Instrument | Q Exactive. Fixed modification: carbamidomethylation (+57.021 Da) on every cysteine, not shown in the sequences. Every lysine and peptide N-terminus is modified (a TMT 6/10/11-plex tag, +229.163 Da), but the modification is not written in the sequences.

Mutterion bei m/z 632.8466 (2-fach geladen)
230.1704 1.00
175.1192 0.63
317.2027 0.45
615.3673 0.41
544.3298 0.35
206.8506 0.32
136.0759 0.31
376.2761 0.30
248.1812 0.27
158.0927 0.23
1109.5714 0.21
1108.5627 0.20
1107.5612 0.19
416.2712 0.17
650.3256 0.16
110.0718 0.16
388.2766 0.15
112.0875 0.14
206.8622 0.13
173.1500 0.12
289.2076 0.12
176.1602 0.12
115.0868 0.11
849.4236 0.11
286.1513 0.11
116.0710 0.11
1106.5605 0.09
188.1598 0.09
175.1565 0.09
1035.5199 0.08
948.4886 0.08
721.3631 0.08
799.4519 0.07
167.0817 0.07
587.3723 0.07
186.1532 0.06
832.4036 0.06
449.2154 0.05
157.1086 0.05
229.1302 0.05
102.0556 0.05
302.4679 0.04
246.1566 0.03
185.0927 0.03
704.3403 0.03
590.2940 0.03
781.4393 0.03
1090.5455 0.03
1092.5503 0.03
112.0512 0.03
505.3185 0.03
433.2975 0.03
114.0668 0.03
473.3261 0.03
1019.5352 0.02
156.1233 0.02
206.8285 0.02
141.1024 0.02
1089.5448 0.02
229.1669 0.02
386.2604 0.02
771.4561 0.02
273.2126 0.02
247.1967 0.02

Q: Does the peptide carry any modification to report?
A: No.

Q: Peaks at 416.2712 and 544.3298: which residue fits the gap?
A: Subtraction gives 128.0586, which matches the residue mass of glutamine (Q) (128.0586).

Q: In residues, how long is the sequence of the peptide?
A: The peptide has 10 residues.

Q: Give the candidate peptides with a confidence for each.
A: SVQAPSYGAR
ID confidence: near certain

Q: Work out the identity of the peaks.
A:
112.0875  Imm-R-NH3
136.0759  Imm-Y
157.1086  y1-H2O
158.0927  y1-NH3
167.0817  internal-PS-H2O
175.1192  y1
185.0927  internal-PS
229.1302  y2-NH3
230.1704  cleaved tag
246.1566  y2
286.1513  y3-NH3
289.2076  a1
317.2027  b1
388.2766  a2
416.2712  b2
449.2154  y4-NH3
544.3298  b3
587.3723  a4
615.3673  b4
650.3256  y6
704.3403  y7-NH3
721.3631  y7
771.4561  a6
781.4393  b6-H2O
799.4519  b6
832.4036  y8-NH3
849.4236  y8
948.4886  y9
1019.5352  b8

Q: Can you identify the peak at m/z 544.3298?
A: Identity of m/z 544.3298: b3 - the first 3 residues (SVQ), charge 1+.

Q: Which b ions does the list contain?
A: b1, b2, b3, b4, b6 and b8.